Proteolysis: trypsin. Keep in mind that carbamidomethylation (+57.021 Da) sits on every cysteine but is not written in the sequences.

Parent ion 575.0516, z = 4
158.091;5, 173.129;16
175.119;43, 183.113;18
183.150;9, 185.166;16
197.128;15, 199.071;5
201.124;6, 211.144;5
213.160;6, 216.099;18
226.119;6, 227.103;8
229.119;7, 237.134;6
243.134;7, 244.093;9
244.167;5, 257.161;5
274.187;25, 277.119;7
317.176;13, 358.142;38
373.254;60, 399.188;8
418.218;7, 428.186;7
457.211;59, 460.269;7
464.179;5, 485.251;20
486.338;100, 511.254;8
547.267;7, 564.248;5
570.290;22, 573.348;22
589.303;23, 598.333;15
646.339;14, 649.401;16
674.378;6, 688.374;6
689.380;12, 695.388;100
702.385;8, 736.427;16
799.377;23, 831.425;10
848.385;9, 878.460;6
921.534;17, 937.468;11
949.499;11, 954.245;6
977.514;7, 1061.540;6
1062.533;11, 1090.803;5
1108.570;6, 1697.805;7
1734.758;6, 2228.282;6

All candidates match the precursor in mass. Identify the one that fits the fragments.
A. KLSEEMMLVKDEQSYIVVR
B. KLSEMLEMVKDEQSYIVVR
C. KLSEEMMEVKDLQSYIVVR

The answer is B, KLSEMLEMVKDEQSYIVVR. Matches (b and y ions) = 8 for A, 11 for B and 6 for C.

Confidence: secure
Matched peaks: 158.091: y1-NH3; 175.119: y1; 257.161: y2-NH3; 274.187: y2; 373.254: y3; 486.338: y4; 589.303: b5; 649.401: y5; 702.385: b6; 736.427: y6; 831.425: b7; 1061.540: b9; 1108.570: y9